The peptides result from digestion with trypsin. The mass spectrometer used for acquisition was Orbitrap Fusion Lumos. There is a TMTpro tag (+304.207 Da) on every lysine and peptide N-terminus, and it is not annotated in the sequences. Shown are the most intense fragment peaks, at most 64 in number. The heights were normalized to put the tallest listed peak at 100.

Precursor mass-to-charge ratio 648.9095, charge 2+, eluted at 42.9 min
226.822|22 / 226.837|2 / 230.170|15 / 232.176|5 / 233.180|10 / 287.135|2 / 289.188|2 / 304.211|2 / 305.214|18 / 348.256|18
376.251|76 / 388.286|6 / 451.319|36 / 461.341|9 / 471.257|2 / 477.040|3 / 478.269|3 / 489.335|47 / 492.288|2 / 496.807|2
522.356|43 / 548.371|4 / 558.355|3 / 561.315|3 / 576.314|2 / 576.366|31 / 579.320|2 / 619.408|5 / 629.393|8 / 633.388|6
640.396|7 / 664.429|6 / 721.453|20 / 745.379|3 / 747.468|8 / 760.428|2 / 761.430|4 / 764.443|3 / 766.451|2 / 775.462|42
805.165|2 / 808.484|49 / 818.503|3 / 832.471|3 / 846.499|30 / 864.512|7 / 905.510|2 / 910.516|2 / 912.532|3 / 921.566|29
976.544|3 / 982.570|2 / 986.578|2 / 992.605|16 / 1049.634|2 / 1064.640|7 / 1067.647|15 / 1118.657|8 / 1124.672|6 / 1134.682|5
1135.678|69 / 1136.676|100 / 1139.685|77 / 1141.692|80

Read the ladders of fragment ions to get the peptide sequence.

The precursor appears at m/z 648.9095 with charge 2+; its neutral mass is 1295.804 Da.

y-ion ladder, read starting at the C-terminus, from H2O plus a proton (19.018):
y1 451.319: +432.301 = K(+304.21)
y2 522.356: +71.037 = A
y4 721.453: +199.097 = maybe A + Q; order not shown
y5 808.484: +87.031 = S
y6 921.566: +113.082 = L/I
MH+ minus the last y ion: 375.25 = A with the terminal +304.21

The b series goes from the N-terminus, and its starting value is a proton (1.007):
b1 376.251: +375.244 = A with the terminal +304.21
b2 489.335: +113.084 = L/I
b3 576.366: +87.031 = S
b5 775.462: +199.096 = maybe A + Q; order not shown
b6 846.499: +71.037 = A
Spacing between the final b ion and MH+ minus water: 432.30 = K(+304.21)

What the steps support is ALS[gap 199.096]AK; they leave the rest open. L stands for leucine or isoleucine, which have the same mass.

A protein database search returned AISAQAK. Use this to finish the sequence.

199.096 Da is AQ, whose residues add up to 199.096.
The whole peptide comes to 1295.806 Da, against 1295.804 measured.

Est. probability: 95%
Ions assigned:
287.135,int(SAQ)
305.214,cleaved tag
348.256,a1
376.251,b1
451.319,y1
461.341,a2
489.335,b2
522.356,y2
548.371,a3
558.355,b3-H2O
576.366,b3
629.393,b4-H2O
633.388,y3-NH3
640.396,precursor-NH3++
721.453,y4
747.468,a5
775.462,b5
808.484,y5
818.503,a6
846.499,b6
921.566,y6